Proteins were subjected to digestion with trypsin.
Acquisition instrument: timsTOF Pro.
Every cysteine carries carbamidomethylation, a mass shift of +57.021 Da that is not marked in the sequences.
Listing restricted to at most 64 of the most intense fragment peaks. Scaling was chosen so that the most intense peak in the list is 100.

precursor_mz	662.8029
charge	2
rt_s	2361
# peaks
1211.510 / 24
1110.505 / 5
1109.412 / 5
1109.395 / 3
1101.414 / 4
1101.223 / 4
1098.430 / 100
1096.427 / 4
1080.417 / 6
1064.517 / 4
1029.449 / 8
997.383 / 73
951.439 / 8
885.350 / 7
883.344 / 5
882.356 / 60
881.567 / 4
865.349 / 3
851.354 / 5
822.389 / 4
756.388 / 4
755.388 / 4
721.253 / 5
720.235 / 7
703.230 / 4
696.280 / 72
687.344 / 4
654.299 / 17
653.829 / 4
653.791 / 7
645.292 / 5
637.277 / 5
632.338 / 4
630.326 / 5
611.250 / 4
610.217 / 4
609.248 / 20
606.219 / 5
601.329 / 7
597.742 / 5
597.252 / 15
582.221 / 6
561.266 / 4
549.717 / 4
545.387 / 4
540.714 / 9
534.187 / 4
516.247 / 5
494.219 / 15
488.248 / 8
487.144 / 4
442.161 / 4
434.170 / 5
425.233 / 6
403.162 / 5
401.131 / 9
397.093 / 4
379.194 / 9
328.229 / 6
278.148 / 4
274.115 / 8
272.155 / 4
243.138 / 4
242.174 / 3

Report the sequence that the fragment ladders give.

The precursor ion at m/z 662.8029 carries charge 2+, so its neutral mass is 1323.591 Da.

Here is the y series, read from the C-terminus and starting from water plus a proton (19.018):
y2 278.148: +259.130 = a gap (could be K + M, in either order)
y3 379.194: +101.046 = T
y4 494.219: +115.025 = D
y5 609.248: +115.029 = D
y6 696.280: +87.032 = S
y7 882.356: +186.076 = W
y8 997.383: +115.027 = D
y9 1098.430: +101.047 = T
y10 1211.510: +113.080 = L/I
Beyond the last y ion, up to the whole peptide (MH+): 113.09 = L/I

That gives LLTDWSDDT[259.130]; these steps do not settle the rest. Mass does not tell L from I, so L stands for either.

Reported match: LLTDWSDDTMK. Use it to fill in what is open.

259.130 Da is MK, whose residues add up to 259.135.
Whole peptide: calculated 1323.602 Da, measured 1323.591.

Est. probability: 0.99
Interpreted peaks:
mz,ion
278.148,y2
379.194,y3
494.219,y4
609.248,y5
696.280,y6
882.356,y7
997.383,y8
1098.430,y9
549.717,y9^2+
1211.510,y10
1080.417,y9-H2O
540.714,y9-H2O^2+
597.252,y10-H2O^2+
597.742,y10-NH3^2+
425.233,b4-H2O
1029.449,b9-H2O
653.791,p-H2O^2+
274.115,internal WS